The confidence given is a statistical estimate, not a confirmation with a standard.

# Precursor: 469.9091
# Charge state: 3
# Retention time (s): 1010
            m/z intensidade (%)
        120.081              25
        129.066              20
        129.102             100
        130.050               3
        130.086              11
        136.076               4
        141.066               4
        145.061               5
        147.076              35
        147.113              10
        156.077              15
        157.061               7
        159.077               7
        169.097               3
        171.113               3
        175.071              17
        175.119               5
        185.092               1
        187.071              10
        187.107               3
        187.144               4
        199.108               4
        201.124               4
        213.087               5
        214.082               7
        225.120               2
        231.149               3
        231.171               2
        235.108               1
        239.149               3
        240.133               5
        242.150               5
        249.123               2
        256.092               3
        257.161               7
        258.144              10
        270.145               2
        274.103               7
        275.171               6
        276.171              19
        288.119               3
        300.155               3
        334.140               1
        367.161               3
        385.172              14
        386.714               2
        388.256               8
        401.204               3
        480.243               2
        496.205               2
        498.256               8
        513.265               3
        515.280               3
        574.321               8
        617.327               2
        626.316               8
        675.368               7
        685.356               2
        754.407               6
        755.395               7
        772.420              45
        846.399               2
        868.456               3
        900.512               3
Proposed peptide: SSGEFKPTGELQK [99%]
PTMs: none | Elemental formula: C61H98N16O22 | Mass error: +0.9 ppm | Matched intensity: 79% | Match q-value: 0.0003 | Residues whose order the peaks leave open: G3-F5, G9-E10
Peak annotations: 120.08 -> immonium F; 129.10 -> y1-H2O; 130.09 -> y1-NH3; 141.07 -> internal TG-H2O; 145.06 -> internal SG; 147.08 -> a2; 147.11 -> y1; 157.06 -> b2-H2O; 159.08 -> internal TG; 171.11 -> internal PT-CO; 175.07 -> b2; 187.07 -> internal GE; 199.11 -> internal PT; 214.08 -> b3-H2O; 242.15 -> internal LQ; 256.09 -> internal SGE-H2O; 257.16 -> y2-H2O; 258.14 -> y2-NH3; 274.10 -> internal SGE; 275.17 -> y2; 276.17 -> internal FK; 288.12 -> internal TGE; 300.16 -> internal GEL; 334.14 -> internal GEF; 385.17 -> internal PTGE; 386.71 -> y7(2+); 388.26 -> y3; 401.20 -> internal TGEL; 498.26 -> internal PTGEL; 574.32 -> y5; 617.33 -> y11(2+); 626.32 -> internal PTGELQ; 675.37 -> y6; 754.41 -> y7-H2O; 755.40 -> y7-NH3; 772.42 -> y7; 900.51 -> y8

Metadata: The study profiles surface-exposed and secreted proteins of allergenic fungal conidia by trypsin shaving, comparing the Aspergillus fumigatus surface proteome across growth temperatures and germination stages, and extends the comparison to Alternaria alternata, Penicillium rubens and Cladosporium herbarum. Sample details: organism: Alternaria alternata; material: resting conidia. Proteins were cut into peptides with trypsin. Instrument for these spectra: Q Exactive.